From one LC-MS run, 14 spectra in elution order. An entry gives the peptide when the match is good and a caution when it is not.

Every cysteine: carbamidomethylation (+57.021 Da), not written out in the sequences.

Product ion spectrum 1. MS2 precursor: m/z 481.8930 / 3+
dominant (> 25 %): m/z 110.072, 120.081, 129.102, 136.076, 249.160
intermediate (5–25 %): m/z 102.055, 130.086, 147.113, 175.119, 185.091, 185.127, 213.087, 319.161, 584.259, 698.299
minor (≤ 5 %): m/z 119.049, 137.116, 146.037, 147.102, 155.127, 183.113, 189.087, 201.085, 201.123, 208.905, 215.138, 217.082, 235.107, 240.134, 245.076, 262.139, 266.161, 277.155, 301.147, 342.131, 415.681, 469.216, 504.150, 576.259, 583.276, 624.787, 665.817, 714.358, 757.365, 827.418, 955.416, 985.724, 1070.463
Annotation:
y1	147.113
y2	262.139
y3	319.161
y5	583.276
y6	698.299
y9	1070.463
y10²⁺	584.259
b2	277.155
y1-H2O	129.102
y1-NH3	130.086
y8-H2O²⁺	469.216
a2	249.160
int PD-CO	185.091
int DT-CO	189.087
int PD	213.087
int DT	217.082
int DE	245.076
int PDE	342.131
imm(E)	102.055
imm(Y)	136.076
Ranking:
#1 YLPDEKDTYGN[Deamidated]K: 0.99
Formula: C64H94N14O24
Explained intensity: 69%
Order not shown by the fragments: Y1-L2, D4-K6, T8-Y9

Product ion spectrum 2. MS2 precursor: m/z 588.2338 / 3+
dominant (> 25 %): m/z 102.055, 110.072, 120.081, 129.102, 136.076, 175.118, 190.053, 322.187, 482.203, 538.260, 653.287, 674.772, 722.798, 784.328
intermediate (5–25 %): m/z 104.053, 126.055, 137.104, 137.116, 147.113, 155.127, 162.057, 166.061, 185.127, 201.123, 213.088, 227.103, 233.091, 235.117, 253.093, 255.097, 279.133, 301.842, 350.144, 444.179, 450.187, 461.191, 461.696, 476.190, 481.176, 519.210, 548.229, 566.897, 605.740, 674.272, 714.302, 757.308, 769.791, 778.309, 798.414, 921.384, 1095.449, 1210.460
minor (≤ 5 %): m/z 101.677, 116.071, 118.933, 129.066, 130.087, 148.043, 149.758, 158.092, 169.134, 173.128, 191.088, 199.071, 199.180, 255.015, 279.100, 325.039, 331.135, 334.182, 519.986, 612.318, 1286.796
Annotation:
y1	175.118
y2	322.187
y4	538.260
y5	653.287
y6	784.328
y7	921.384
y7²⁺	461.191
y9	1095.449
y9²⁺	548.229
y10²⁺	605.740
y11²⁺	674.272
y12²⁺	722.798
y12³⁺	482.203
b1	190.053
y1-NH3	158.092
y13-H2O²⁺	778.309
b2-CH4SO	255.097
b8-H2O²⁺	481.176
a1	162.057
precursor-CH4SO³⁺	566.897
int EP	227.103
int PH	235.117
int HD	253.093
int PHD	350.144
imm(E)	102.055
imm(M)	104.053
imm(H)	110.072
imm(F)	120.081
y7²⁺+i	461.696
Ranking:
#1 [Acetyl]-M[Oxidation]EPHDSSHMDSEFR: 0.99
Formula: C71H103N21O28S2
Explained intensity: 64%
Order not shown by the fragments: S11-E12

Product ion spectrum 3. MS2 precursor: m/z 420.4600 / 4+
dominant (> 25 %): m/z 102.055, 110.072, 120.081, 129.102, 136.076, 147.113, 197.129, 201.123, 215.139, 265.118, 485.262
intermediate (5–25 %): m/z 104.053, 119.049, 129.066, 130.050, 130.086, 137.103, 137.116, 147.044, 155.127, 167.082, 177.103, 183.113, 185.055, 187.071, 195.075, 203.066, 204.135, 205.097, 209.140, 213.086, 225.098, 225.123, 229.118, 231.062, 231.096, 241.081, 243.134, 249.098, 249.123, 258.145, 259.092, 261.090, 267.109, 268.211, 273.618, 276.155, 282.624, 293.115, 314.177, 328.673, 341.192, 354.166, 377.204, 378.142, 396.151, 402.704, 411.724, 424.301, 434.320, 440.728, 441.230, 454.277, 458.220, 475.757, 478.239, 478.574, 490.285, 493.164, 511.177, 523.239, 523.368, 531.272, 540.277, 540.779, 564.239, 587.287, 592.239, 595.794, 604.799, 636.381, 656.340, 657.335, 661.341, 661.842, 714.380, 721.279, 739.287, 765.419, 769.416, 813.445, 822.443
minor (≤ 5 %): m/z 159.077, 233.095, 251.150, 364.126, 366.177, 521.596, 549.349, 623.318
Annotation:
y1	147.113
y2	276.155
y3	377.204
y4	490.285
y5²⁺	314.177
y6	714.380
y7	813.445
y8²⁺	475.757
y9²⁺	540.277
y10²⁺	604.799
y11²⁺	661.341
y11³⁺	441.230
b2	229.118
y1-H2O	129.102
y1-NH3	130.086
y2-H2O	258.145
y9-H2O²⁺	531.272
y10-H2O²⁺	595.794
a2	201.123
int EHV	366.177
int EEH-H2O	378.142
int EEH	396.151
imm(E)	102.055
imm(H)	110.072
y11²⁺+i	661.842
Ranking:
#1 VEELEEHVSHLTEK: 0.90
Formula: C72H115N19O27
Explained intensity: 32%
Order not shown by the fragments: V1-E2

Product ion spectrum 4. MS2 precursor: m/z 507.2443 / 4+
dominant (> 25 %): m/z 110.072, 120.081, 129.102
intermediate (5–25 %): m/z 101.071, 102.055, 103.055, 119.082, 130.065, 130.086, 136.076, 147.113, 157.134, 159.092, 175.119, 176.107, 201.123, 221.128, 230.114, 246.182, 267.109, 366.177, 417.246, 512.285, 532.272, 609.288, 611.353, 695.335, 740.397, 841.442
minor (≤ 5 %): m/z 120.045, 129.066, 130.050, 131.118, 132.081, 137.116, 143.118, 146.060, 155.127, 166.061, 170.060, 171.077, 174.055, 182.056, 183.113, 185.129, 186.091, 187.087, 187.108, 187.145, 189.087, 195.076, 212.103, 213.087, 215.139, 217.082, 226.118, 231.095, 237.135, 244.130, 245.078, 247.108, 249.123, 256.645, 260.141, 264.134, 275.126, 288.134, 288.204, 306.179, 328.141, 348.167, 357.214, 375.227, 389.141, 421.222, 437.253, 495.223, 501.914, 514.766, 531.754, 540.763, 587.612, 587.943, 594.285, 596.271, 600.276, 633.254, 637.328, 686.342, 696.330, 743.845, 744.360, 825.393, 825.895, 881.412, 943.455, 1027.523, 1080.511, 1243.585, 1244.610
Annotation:
y1	147.113
y2	246.182
y3	375.227
y4	512.285
y4²⁺	256.645
y5	611.353
y5²⁺	306.179
y6	740.397
y7	841.442
y7²⁺	421.222
y8	1027.523
y10	1243.585
y11²⁺	686.342
y13²⁺	825.393
b2	249.123
y1-H2O	129.102
y1-NH3	130.086
y3-H2O	357.214
a2	221.128
int N[Deamidated]T-CO	189.087
int TQ-H2O	212.103
int N[Deamidated]T	217.082
int TQ	230.114
int VH	237.135
int DK	244.130
int TW-CO	260.141
int HE	267.109
int TW	288.134
int EVH-H2O	348.167
int EVH	366.177
int EVHE	495.223
imm(Q)	101.071
imm(E)	102.055
imm(H)	110.072
imm(F)	120.081
imm(Y)	136.076
imm(W)	159.092
y13²⁺+i	825.895
Ranking:
#1 FTQYDKN[Deamidated]TWTEVHEVK: 0.98
Formula: C92H132N22O30
Explained intensity: 62%
Order not shown by the fragments: F1-T2, Y4-D5, N7-T8

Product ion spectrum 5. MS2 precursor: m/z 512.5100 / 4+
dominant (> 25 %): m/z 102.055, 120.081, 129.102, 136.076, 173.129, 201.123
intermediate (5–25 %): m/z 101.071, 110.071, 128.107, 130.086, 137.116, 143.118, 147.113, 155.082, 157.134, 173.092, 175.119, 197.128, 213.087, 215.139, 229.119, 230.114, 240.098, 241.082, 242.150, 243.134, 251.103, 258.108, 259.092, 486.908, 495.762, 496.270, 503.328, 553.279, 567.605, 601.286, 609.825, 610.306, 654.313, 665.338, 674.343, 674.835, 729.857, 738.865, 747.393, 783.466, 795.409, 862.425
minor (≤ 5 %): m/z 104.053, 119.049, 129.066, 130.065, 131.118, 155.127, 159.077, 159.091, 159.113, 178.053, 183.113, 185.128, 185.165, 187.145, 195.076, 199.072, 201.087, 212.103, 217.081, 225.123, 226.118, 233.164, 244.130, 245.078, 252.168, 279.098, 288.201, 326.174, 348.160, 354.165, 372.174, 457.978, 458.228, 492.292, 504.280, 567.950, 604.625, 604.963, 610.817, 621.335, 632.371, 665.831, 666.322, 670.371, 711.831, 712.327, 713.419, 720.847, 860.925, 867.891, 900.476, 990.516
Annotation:
y1	147.113
y4	503.328
y4²⁺	252.168
y5	632.371
y6	747.393
y7	862.425
y8	990.516
y8²⁺	495.762
y9²⁺	553.279
y10²⁺	609.825
y11²⁺	674.343
y12²⁺	738.865
y13²⁺	795.409
b2	201.123
b4	458.228
y1-H2O	129.102
y1-NH3	130.086
y11-H2O²⁺	665.338
y11-NH3²⁺	665.831
y12-H2O²⁺	729.857
b2-H2O	183.113
a2	173.129
int EIQ[Deamidated]-H2O	354.165
int EIQ[Deamidated]	372.174
imm(Q)	101.071
imm(E)	102.055
Ranking:
#1 SIQEIQ[Deamidated]ELDKDDESLRK: 0.99
Formula: C85H143N23O35
Explained intensity: 44%
Order not shown by the fragments: S1-I2, Q3-E4, S14-R16

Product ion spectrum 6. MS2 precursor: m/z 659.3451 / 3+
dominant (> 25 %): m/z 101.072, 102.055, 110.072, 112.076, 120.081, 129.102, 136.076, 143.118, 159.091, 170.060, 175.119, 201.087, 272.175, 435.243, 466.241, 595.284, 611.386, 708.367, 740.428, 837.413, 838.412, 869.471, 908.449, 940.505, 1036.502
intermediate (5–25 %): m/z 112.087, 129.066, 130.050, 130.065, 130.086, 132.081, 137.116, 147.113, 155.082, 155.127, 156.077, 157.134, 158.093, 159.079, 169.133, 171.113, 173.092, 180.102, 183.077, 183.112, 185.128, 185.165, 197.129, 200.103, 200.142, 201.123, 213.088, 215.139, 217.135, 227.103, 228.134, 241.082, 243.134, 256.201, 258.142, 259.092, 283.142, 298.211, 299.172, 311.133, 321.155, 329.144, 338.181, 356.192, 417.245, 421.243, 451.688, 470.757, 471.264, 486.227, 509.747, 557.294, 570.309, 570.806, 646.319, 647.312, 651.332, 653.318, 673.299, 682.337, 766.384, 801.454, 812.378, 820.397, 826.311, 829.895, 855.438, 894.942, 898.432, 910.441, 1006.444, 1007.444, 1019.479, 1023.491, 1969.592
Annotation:
y1	175.119
y2	338.181
y3	466.241
y4	595.284
y5	708.367
y6	837.413
y7	908.449
y8	1036.502
b5	611.386
b6	740.428
b7	869.471
b7²⁺	435.243
b8	940.505
b8²⁺	470.757
b10²⁺	570.309
y1-NH3	158.093
y2-NH3	321.155
y8-NH3	1019.479
y8-H2O²⁺	509.747
y14-NH3²⁺	838.412
a2	256.201
int EA-CO	173.092
int EA-H2O	183.077
int QA	200.103
int EA	201.087
int EI-CO	215.139
int EE-H2O	241.082
int EI	243.134
int KE	258.142
int EE	259.092
int EAQ-H2O	311.133
int EAQ	329.144
imm(Q)	101.072
imm(E)	102.055
imm(R-NH3)	112.087
imm(Y)	136.076
Ranking:
#1 [Acetyl]-LKQAKEEAQAEIEQYR: 0.98
Formula: C85H138N24O30
Explained intensity: 54%
Order not shown by the fragments: L1-K5

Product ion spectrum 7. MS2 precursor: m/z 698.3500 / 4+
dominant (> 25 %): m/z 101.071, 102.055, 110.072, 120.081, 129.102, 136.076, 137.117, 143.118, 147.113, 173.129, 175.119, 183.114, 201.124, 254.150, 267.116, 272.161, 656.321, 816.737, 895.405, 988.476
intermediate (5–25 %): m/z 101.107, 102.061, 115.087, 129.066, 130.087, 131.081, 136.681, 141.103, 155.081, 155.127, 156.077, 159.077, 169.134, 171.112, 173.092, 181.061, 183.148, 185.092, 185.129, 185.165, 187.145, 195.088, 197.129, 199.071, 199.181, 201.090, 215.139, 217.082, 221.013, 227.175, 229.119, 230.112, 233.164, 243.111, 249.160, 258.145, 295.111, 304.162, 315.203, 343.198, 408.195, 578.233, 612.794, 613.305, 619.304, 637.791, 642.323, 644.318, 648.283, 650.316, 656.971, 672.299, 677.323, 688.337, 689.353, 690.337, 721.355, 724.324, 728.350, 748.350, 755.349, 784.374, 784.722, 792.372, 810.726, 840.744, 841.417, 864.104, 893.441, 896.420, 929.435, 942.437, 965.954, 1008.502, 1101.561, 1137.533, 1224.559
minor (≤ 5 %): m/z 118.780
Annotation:
y1	175.119
y2	304.162
y5	619.304
y6	748.350
y8	1008.502
y9	1137.533
y22³⁺	816.737
y24³⁺	864.104
b2	201.124
b3	272.161
b4	343.198
b2-H2O	183.114
b3-H2O	254.150
a2	173.129
a4	315.203
int SAA	230.112
imm(E)	102.055
imm(H)	110.072
imm(F)	120.081
Ranking:
#1 ISAAPVGSRPHTVAN[Deamidated]GHELFEVSEER: 0.85
#2 something else: 0.15
Formula: C120H188N36O41
Explained intensity: 37%
Order not shown by the fragments: I1-S2, P5-H17, L19-F20, V22-E24

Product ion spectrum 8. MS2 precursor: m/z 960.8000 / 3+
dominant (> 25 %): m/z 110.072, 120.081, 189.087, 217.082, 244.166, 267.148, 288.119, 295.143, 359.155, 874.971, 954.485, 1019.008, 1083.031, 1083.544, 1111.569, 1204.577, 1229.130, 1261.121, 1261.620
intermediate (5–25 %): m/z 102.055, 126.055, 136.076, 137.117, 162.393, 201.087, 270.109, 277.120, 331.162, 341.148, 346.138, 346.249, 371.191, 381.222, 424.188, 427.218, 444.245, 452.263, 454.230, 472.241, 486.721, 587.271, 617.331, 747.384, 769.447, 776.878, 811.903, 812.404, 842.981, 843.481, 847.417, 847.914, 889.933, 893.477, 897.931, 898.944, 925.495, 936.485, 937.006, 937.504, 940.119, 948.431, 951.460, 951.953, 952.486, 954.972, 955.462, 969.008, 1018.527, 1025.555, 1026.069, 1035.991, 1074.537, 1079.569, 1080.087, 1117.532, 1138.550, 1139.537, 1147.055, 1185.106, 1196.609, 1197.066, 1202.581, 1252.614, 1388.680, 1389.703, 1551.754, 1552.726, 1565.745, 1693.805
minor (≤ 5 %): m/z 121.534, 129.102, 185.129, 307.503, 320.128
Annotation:
y2	244.166
y3	381.222
y4	452.263
y8	936.485
y10	1202.581
y12	1388.680
y13	1551.754
y14²⁺	811.903
y15	1693.805
y15²⁺	847.417
y16²⁺	897.931
y17²⁺	954.485
y18²⁺	1018.527
y19²⁺	1083.031
y20²⁺	1147.055
y21²⁺	1204.577
y22²⁺	1261.121
b2	217.082
b3	288.119
b4	359.155
b5	472.241
b6	587.271
y1-H2O	129.102
y19-NH3²⁺	1074.537
y20-NH3²⁺	1138.550
y22-NH3²⁺	1252.614
b3-H2O	270.109
b4-H2O	341.148
b5-H2O	454.230
a2	189.087
a4	331.162
a5	444.245
int AL	185.129
int EA	201.087
int EQI	371.191
imm(E)	102.055
imm(H)	110.072
imm(Y)	136.076
y14²⁺+i	812.404
y15²⁺+i	847.914
y22²⁺+i	1261.620
Ranking:
#1 SEAALDQEQITAAYSVEHNQLEAHPK picked at isotope +1: 0.90
Formula: C123H191N35O45
Explained intensity: 54%
Order not shown by the fragments: S1-E2, S15-V16, E17-H18, N19-E22, P25-K26

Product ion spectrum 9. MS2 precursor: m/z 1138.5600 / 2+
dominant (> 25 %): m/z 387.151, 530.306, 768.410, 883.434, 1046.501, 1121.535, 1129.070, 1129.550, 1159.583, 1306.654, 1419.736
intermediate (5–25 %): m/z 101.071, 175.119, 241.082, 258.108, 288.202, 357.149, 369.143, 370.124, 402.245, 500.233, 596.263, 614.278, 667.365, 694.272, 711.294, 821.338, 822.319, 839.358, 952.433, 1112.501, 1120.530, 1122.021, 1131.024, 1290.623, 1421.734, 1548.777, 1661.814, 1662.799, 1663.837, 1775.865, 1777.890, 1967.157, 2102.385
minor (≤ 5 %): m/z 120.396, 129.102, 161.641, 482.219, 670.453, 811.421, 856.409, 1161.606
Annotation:
y1	175.119
y2	288.202
y3	402.245
y4	530.306
y5	667.365
y6	768.410
y7	883.434
y8	1046.501
y9	1159.583
y10	1306.654
y11	1419.736
y14	1775.865
b2	258.108
b3	387.151
b4	500.233
b5	614.278
b2-NH3	241.082
b3-H2O	369.143
b3-NH3	370.124
b4-H2O	482.219
b5-H2O	596.263
b6-NH3	711.294
b7-NH3	839.358
b8-NH3	952.433
a1	101.071
precursor-NH3²⁺	1129.550
int NNQ	357.149
Ranking:
#1 QEELNNQLFLYDTHQNLR picked at isotope +1: 0.65
#2 QEELNNQ[Deamidated]LFLYDTHQNLR: 0.25

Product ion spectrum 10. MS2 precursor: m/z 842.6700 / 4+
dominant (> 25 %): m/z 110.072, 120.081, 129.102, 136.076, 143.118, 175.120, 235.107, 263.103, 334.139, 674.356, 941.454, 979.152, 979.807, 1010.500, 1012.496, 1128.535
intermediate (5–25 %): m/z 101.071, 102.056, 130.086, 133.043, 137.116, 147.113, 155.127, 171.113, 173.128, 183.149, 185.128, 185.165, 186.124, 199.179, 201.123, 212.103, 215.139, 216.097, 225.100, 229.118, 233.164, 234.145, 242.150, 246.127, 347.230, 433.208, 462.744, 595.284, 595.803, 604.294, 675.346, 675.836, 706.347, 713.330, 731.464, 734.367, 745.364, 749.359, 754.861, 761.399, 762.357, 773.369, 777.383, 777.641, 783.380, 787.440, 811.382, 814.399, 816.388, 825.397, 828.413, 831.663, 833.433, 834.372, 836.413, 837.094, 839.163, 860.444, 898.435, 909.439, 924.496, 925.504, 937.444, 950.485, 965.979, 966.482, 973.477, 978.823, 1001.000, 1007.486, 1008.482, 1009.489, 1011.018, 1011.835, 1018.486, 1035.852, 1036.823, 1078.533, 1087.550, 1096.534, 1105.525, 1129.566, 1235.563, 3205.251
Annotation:
y1	175.120
y6	674.356
y7	787.440
y8	924.496
y10²⁺	595.803
y15²⁺	909.439
y16²⁺	965.979
y17²⁺	1009.489
y25³⁺	978.823
y26³⁺	1011.835
b2	263.103
b3	334.139
b4	433.208
b6	675.346
b23³⁺	898.435
y14-H2O²⁺	836.413
y17-NH3²⁺	1001.000
a2	235.107
imm(Q)	101.071
imm(E)	102.056
imm(H)	110.072
imm(F)	120.081
y8+i	925.504
y16²⁺+i	966.482
y25³⁺+i	979.152
Ranking:
#1 DFAVLEDHTLAHSLQEQEIEHHLASNVQR picked at isotope +1: 0.90
Formula: C145H224N44O49
Explained intensity: 43%
Order not shown by the fragments: D1-F2, L5-E6, D7-H12, Q15-I19, E20-H21, A24-Q28

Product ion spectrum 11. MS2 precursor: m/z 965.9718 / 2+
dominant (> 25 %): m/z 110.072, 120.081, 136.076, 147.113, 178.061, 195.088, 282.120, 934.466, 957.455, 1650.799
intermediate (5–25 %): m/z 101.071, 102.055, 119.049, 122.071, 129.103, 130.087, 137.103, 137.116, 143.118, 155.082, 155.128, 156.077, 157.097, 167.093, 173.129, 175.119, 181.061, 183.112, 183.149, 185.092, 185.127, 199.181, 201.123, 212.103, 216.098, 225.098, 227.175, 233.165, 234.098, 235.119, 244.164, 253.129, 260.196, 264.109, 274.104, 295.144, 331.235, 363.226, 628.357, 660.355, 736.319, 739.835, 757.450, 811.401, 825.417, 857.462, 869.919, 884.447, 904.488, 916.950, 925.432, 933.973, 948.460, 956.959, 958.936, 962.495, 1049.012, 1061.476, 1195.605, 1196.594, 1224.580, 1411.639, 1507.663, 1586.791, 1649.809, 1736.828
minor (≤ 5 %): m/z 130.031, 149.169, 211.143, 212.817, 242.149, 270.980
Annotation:
y1	147.113
y2	260.196
y3	331.235
y7	757.450
y8	904.488
y10	1195.605
y14	1649.809
y14²⁺	825.417
y15	1736.828
b2	195.088
b3	282.120
b7	736.319
y1-H2O	129.103
y1-NH3	130.087
b3-H2O	264.109
a2	167.093
precursor-CH4SO²⁺	933.973
precursor-H2O²⁺	956.959
precursor-NH3²⁺	957.455
int SP-CO	157.097
int SP	185.092
int AL	185.127
int HS	225.098
imm(Q)	101.071
imm(E)	102.055
imm(H)	110.072
imm(Y)	136.076
y14+i	1650.799
Ranking:
#1 GHSPEDIYQM[Oxidation]ALNQALK: 0.99
Formula: C83H131N23O28S
Explained intensity: 54%
Order not shown by the fragments: G1-H2, P4-I7, Y8-Q9, A11-Q14

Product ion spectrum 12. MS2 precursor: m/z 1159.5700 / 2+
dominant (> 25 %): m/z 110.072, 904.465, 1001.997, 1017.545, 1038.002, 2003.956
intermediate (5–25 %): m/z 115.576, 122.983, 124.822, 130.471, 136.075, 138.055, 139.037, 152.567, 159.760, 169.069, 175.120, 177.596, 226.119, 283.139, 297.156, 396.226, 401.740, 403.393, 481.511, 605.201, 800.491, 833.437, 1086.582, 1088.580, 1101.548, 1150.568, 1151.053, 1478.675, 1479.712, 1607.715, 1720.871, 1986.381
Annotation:
y1	175.120
y7	833.437
y8	904.465
y9	1017.545
y10	1088.580
y18²⁺	1001.997
y20²⁺	1101.548
b2-H2O	226.119
b3-H2O	297.156
precursor-NH3²⁺	1150.568
int PGQ	283.139
int PGQL	396.226
Ranking:
#1 DKAPGQLECETAIAALNSCLR picked at isotope +1: 0.90
Formula: C95H161N29O34S2
Explained intensity: 43%
Order not shown by the fragments: K2-A3, P4-T11, A15-L20

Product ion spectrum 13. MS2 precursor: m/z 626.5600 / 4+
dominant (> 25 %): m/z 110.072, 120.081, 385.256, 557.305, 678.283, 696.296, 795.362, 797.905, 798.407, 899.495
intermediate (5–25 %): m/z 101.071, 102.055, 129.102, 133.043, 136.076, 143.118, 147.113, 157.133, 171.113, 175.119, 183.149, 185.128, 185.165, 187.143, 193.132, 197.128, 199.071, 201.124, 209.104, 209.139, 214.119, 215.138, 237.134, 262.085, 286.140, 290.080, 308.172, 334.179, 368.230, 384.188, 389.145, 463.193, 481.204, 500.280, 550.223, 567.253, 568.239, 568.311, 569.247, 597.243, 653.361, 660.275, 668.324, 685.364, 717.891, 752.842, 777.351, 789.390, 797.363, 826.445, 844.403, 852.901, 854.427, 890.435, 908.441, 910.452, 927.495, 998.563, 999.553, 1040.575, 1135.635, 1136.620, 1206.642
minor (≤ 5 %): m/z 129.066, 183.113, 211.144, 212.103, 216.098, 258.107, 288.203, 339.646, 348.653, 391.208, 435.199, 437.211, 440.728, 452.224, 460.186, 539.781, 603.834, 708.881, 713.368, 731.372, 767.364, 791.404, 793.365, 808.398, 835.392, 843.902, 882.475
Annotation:
y1	175.119
y2	288.203
y3	385.256
y3²⁺	193.132
y4	500.280
y5	557.305
y6	685.364
y8	899.495
y9	998.563
y10	1135.635
y10²⁺	568.311
y11²⁺	603.834
y12²⁺	653.361
y13²⁺	717.891
y14²⁺	797.905
b4	481.204
b5	568.239
b6	696.296
b6²⁺	348.653
b7	795.362
b8	908.441
b13²⁺	752.842
b15²⁺	852.901
b18³⁺	668.324
y3-NH3	368.230
y6-H2O²⁺	334.179
y7-NH3²⁺	391.208
y8-NH3	882.475
y13-H2O²⁺	708.881
y14-NH3²⁺	789.390
b4-H2O	463.193
b5-H2O	550.223
b6-H2O	678.283
b6-H2O²⁺	339.646
b7-H2O	777.351
b8-H2O	890.435
b14-H2O²⁺	793.365
b15-H2O²⁺	843.902
a1	102.055
a7	767.364
int VA-CO	143.118
int VA	171.113
int VT-H2O	183.113
int PL-CO	183.149
int TL-CO	187.143
int TL-H2O	197.128
int VT	201.124
int AH	209.104
int VH-CO	209.139
int PL	211.144
int TL	215.138
int SQ	216.098
int VH	237.134
int CE-CO	262.085
int CE	290.080
int VAH	308.172
int EVAH	437.211
int VHSQ	452.224
int CEVA	460.186
imm(Q)	101.071
imm(H)	110.072
imm(C(cam))	133.043
b5+i	569.247
y14²⁺+i	798.407
b15-H2O²⁺+i	844.403
Ranking:
#1 EDVHSQVICEVAHVTLQGDPLR picked at isotope +1: 0.90
Formula: C106H172N32O36S
Explained intensity: 76%
Order not shown by the fragments: E1-H4

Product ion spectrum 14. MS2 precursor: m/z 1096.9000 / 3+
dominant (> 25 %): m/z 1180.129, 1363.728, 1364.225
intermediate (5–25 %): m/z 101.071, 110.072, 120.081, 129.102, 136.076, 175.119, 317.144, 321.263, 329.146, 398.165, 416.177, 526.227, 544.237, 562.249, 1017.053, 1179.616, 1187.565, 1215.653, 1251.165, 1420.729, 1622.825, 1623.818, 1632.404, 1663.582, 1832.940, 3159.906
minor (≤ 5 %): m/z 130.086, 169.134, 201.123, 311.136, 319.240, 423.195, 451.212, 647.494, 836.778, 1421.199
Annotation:
y1	175.119
y13	1623.818
y17²⁺	1017.053
y20²⁺	1180.129
y21²⁺	1215.653
y22²⁺	1251.165
y24²⁺	1364.225
b6	562.249
b4-H2O	329.146
b5-H2O	416.177
b6-H2O	544.237
int TSQ	317.144
imm(Q)	101.071
imm(F)	120.081
Ranking:
#1 SGTTSQPEAAPTQAKPLPMEQFQ[Deamidated]VIQSFLR: 0.25
#2 SGTTSQPEAAPTQAKPLPMEQ[Deamidated]FQVIQSFLR: 0.15
#3 SGTTSQPEAAPTQAKPLPMEQFQVIQ[Deamidated]SFLR: 0.15
#4 something else: 0.45

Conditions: Organism: Homo sapiens. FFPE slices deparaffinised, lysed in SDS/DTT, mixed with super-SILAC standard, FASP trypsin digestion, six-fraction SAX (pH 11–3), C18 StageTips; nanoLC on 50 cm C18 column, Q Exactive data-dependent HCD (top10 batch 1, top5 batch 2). Experimental condition: material: formalin-fixed paraffin-embedded tumor tissue; clinical group: diffuse large B-cell lymphoma; mixed: patient tumor and super-SILAC cell line standard; extract: tryptic peptides, strong anion exchange fractionation. Protein cleavage by trypsin. Fragmentation = HCD.